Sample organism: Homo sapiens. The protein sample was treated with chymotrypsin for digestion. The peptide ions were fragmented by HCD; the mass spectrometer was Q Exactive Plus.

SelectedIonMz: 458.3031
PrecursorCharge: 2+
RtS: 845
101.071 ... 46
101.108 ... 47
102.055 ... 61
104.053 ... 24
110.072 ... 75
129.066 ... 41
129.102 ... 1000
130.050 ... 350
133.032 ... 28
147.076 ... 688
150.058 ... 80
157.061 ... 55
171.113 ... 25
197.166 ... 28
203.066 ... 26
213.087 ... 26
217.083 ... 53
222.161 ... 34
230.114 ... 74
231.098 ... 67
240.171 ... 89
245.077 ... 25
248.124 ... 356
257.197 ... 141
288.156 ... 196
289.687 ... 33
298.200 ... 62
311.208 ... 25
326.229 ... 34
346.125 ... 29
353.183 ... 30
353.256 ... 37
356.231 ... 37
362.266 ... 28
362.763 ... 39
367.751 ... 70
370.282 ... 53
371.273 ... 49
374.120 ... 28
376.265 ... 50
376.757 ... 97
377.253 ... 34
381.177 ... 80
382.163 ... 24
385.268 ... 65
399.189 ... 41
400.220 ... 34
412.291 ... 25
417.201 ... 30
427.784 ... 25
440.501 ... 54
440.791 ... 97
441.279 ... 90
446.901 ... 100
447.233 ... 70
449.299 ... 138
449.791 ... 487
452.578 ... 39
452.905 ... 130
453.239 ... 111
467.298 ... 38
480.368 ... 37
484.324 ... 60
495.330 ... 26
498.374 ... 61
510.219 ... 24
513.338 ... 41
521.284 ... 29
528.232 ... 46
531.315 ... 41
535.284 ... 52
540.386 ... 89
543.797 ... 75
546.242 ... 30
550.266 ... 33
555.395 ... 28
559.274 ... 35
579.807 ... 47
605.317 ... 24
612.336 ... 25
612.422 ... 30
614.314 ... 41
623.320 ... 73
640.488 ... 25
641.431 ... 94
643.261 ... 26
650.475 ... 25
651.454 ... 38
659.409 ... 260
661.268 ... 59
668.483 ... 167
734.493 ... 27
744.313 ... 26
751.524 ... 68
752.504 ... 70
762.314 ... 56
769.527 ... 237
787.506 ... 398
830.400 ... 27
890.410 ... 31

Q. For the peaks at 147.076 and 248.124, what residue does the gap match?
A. It works out to 101.048, which fits threonine (T) (residue mass 101.048).

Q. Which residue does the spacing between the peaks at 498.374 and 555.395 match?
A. Subtraction gives 57.021, which matches the residue mass of glycine (G) (57.021).

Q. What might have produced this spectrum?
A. KKKLGLTQ (confidence 99%)

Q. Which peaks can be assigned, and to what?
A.
147.076  y1+
248.124  y2+
531.315  y5+
659.409  y6+
787.506  y7+
257.197  b2+
498.374  b4+
555.395  b5+
668.483  b6+
769.527  b7+
385.268  b7++
129.066  y1-H2O+
130.050  y1-NH3+
230.114  y2-H2O+
231.098  y2-NH3+
400.220  y4-H2O+
240.171  b2-NH3+
480.368  b4-H2O+
650.475  b6-H2O+
651.454  b6-NH3+
326.229  b6-NH3++
751.524  b7-H2O+
752.504  b7-NH3+
376.265  b7-H2O++
376.757  b7-NH3++
101.108  a1+
640.488  a6+
449.299  parent-H2O++
449.791  parent-NH3++
171.113  int LG
370.282  int KKL
412.291  int KLGL
101.071  immonium Q

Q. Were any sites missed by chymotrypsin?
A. 2 altogether: after L4 and L6.

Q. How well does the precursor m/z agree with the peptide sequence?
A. Since the calculated m/z is 458.3029, the error works out to +0.4 ppm.